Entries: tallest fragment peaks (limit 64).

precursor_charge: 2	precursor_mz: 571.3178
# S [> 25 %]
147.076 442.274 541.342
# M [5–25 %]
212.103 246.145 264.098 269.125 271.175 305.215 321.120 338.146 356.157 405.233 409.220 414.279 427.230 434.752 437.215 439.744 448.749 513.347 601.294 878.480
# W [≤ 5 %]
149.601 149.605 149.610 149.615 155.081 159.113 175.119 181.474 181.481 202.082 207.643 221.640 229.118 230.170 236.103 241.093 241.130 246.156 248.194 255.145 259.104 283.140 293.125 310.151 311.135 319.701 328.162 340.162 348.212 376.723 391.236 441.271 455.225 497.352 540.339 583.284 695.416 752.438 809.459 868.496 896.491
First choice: (+304.21)-HVPGGGSVQ
Est. probability: 99%
Precursor mass error: -0.1 ppm
Backbone bonds with an ion: 7 of 8
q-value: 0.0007
Stretches of unproven order: P3-G4
Ion assignments:
y1 147.076
PG internal 155.081
GGS internal 202.082
PGG internal 212.103
y2-NH3 229.118
y2 246.145
GGGS internal 259.104
PGGG internal 269.125
intact tag 305.215
b4++ 348.212
PGGGS internal 356.157
b5++ 376.723
b6++ 405.233
a1 414.279
b7-H2O++ 439.744
b1 442.274
b7++ 448.749
PGGGSV internal 455.225
a2 513.347
b2 541.342
y7-H2O 583.284
y7 601.294
b4 695.416
b5 752.438
b6 809.459
a7 868.496
b7-H2O 878.480
b7 896.491

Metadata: The study's record names Homo sapiens and Mus musculus. Protease: trypsin. The instrument in this experiment was Orbitrap Eclipse; ions were fragmented by HCD.